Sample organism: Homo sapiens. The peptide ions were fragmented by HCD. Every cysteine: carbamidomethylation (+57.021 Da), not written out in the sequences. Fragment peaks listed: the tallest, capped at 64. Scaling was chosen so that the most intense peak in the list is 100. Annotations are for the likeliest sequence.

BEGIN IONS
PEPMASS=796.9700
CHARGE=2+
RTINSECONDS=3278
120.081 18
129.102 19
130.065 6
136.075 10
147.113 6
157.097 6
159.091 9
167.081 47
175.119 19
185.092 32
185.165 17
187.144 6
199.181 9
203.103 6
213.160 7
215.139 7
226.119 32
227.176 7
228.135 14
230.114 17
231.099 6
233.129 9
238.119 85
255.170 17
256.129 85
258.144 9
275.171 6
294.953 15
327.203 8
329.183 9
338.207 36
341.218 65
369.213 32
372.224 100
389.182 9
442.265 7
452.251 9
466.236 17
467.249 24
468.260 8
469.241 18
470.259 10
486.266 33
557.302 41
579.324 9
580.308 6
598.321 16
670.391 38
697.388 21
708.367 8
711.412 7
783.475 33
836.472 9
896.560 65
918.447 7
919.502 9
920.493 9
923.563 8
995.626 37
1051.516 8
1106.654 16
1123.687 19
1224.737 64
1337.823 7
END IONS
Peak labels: {"y1 +K": 147.113, "y2 +Q": 275.171, "y3 +P": 372.224, "y4 +N": 486.266, "y5 +A": 557.302, "y6 +L": 670.391, "y7 +L": 783.475, "y8 +L": 896.560, "y9 +V": 995.626, "y10 +Q": 1123.687, "y11 +T": 1224.737, "y12 +I": 1337.823, "b2 +PS": 185.092, "b3 +A": 256.129, "b4 +I": 369.213, "b5 +T": 470.259, "b6 +Q": 598.321, "b7 +V": 697.388, "b9 +LL": 923.563, "y1-H2O": 129.102, "y2-NH3": 258.144, "y4-H2O": 468.260, "y4-NH3": 469.241, "y10-NH3": 1106.654, "b2-H2O": 167.081, "b3-H2O": 238.119, "b5-H2O": 452.251, "b6-H2O": 580.308, "a2": 157.097, "a3": 228.135, "a4": 341.218, "a5": 442.265, "int(VL-CO)": 185.165, "int(IT-CO)": 187.144, "int(LL-CO)": 199.181, "int(VL)": 213.160, "int(IT)": 215.139, "int(PQ)": 226.119, "int(LL)": 227.176, "int(TQ)": 230.114, "int(TQV)": 329.183}
Matches:
1) PSAITQVLLLANPQK	very high
Modifications: none
Formula: C72H125N19O21
Monoisotopic mass: 1591.9297 Da
Precursor mass error: -2.7 ppm
Bonds covered: 13 of 14
Species: Homo sapiens
Residues the ladder does not order: P1-S2